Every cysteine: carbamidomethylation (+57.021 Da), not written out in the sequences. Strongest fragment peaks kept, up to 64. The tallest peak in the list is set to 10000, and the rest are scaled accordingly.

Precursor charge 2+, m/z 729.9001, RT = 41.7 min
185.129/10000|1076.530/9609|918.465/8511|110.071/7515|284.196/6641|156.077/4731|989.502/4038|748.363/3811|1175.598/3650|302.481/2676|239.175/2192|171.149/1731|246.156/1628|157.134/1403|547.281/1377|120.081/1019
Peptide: IAVVSAGLSNPSSTR (confidence 0.99)
Elemental formula: C61H107N19O22 | Theoretical neutral mass: 1457.7838 Da | Intensity explained: 70% | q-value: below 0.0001 | Measured neutral mass: 1457.786 Da
Identified fragments: 185.129 [b2], 1076.530 [y11], 918.465 [y9], 284.196 [b3], 989.502 [y10], 748.363 [y7], 1175.598 [y12], 157.134 [a2], 547.281 [y5]

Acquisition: The analysed material came from Microbacterium sp. Sample details: strain: HG3. Protease used: trypsin. The measurements were made on Q Exactive HF.